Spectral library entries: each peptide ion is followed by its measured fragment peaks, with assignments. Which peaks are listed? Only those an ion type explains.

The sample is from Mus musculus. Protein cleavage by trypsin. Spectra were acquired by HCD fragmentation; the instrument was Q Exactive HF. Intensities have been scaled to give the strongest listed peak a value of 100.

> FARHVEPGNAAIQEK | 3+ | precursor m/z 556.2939
101.071 7 imm Q
102.055 14 imm E
110.072 17 imm H
120.081 21 imm F
129.102 25 y_1-H2O+
130.086 18 y_1-NH3+
147.113 23 y_1+
155.081 13 internal PG
256.640 8 b_4++
258.108 6 internal QE
258.145 11 y_2-H2O+
269.124 16 internal PGN
276.156 12 y_2+
306.174 23 b_5++
340.162 10 internal PGNA
370.696 61 b_6++
375.213 12 b_3+
386.201 9 y_3-H2O+
387.186 10 y_3-NH3+
404.214 14 y_3+
411.199 9 internal PGNAA
419.222 11 b_7++
447.731 5 b_8++
455.734 13 y_9-NH3++
464.249 57 y_9++
504.755 12 b_9++
512.273 50 b_4+
517.300 21 y_4+
540.272 16 b_10++
567.280 5 b_11-NH3++
575.790 9 b_11++
583.350 10 a_5+
588.336 27 y_5+
611.342 28 b_5+
659.374 21 y_6+
712.390 18 a_6+
740.385 100 b_6+
773.416 18 y_7+
813.409 5 y_8-NH3+
830.436 29 y_8+
894.461 5 b_8+
910.463 9 y_9-NH3+
927.490 51 y_9+
Match probability: 0.99

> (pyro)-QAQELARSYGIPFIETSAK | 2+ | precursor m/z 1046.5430
102.055 3 imm E
120.081 17 imm F
129.102 17 y_1-H2O+
130.087 10 y_1-NH3+
136.076 11 imm Y
147.113 22 y_1+
185.128 6 internal LA
217.135 3 internal PF-CO
218.150 12 y_2+
245.129 9 internal PF
305.182 15 y_3+
358.214 9 internal IPF
406.230 27 y_4+
440.181 7 b_4+
487.254 14 internal PFIE
517.267 5 y_5-H2O+
535.271 20 y_5+
553.265 3 b_5+
648.357 9 y_6+
649.336 8 b_12++
892.481 56 y_8+
1030.504 9 b_9+
1037.529 20 precursor-H2O++
1087.519 11 b_10+
1172.608 22 a_11+
1200.601 100 b_11+
1312.691 6 y_12+
1444.728 14 b_13+
1557.812 12 b_14+
1686.844 13 b_15+
1787.899 6 b_16+
Match probability: 0.99